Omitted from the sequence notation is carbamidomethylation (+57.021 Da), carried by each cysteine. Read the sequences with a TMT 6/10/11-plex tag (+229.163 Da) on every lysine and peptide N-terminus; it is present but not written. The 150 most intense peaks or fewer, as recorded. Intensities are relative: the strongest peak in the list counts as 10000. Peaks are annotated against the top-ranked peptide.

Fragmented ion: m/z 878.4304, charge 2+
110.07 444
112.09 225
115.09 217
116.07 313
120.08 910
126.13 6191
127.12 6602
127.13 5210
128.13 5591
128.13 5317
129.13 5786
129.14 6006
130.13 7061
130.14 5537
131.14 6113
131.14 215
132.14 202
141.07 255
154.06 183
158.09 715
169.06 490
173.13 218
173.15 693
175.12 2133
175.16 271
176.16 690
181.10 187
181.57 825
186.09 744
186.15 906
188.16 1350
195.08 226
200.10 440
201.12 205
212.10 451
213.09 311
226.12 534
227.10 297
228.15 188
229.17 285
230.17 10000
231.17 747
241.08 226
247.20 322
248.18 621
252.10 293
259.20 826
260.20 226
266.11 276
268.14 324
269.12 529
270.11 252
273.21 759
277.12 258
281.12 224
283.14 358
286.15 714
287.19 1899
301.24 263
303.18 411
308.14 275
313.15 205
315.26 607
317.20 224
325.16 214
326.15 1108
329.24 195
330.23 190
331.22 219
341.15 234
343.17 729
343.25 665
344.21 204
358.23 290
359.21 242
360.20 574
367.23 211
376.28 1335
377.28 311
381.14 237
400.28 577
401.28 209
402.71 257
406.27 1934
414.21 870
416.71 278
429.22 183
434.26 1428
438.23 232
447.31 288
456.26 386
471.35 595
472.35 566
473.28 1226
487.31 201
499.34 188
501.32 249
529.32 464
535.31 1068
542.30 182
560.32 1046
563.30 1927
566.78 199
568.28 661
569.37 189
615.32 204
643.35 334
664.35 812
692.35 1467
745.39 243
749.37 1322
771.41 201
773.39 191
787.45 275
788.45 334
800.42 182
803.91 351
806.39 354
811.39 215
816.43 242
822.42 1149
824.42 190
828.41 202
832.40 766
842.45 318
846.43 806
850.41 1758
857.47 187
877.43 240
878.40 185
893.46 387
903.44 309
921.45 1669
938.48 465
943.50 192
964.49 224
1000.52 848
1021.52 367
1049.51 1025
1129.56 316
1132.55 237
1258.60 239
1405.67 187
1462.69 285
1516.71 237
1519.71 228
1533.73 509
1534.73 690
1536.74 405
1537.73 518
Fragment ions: imm R-NH3 (112.09) | imm F (120.08) | reporter (126.13) | reporter (127.12) | reporter (127.13) | reporter (128.13) | reporter (128.13) | reporter (129.13) | reporter (129.14) | reporter (130.13) | reporter (130.14) | reporter (131.14) | reporter (131.14) | reporter iso1 (132.14) | y1-NH3 (158.09) | y1 (175.12) | whole tag (230.17) | whole tag iso1 (231.17) | a1 (259.20) | y2-NH3 (286.15) | b1 (287.19) | y2 (303.18) | y3-NH3 (343.17) | y3 (360.20) | a2 (406.27) | b2 (434.26) | y4-NH3 (456.26) | y4 (473.28) | a3 (535.31) | y5-H2O (542.30) | y5 (560.32) | b3 (563.30) | y6-CH4SO (643.35) | a4 (664.35) | b4 (692.35) | b5 (749.37) | y7-CH4SO (771.41) | a6 (822.42) | b6-H2O (832.40) | y8-CH4SO (842.45) | p-CH4SO(2+) (846.43) | b6 (850.41) | a7 (893.46) | b7-H2O (903.44) | b7 (921.45) | y9-CH4SO (943.50) | y10-CH4SO (1000.52) | a8 (1021.52) | b8 (1049.51) | y11-CH4SO (1129.56) | b9-CH4SO (1132.55) | y12-CH4SO (1258.60) | y13-CH4SO (1405.67)
Interpretation: GFEEGTAQM[Oxidation]SLGQR (confident)
Theoretical neutral mass: 1754.8460 Da | Precursor error: +0.1 ppm | Cleavages seen: 13 of 13 | Stretches of unproven order: none

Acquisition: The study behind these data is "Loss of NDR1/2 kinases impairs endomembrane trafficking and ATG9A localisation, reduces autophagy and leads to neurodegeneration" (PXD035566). The origin of the sample is Mus musculus. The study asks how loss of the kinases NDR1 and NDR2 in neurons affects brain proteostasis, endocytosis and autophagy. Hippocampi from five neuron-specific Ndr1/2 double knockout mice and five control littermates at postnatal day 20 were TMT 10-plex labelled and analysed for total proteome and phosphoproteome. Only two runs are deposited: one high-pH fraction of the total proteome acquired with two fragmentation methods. Experimental condition: strain: C57BL/6J background; material: hippocampus; time: postnatal day 20; extract: total proteome (phospho-enrichment flow-through), high-pH reversed-phase fraction; tmt mix: 5 control and 5 Ndr1/2 double knockout hippocampi; fraction: high-pH fraction 4. Proteins were subjected to digestion with trypsin. How were the spectra acquired? On Orbitrap Eclipse, using HCD.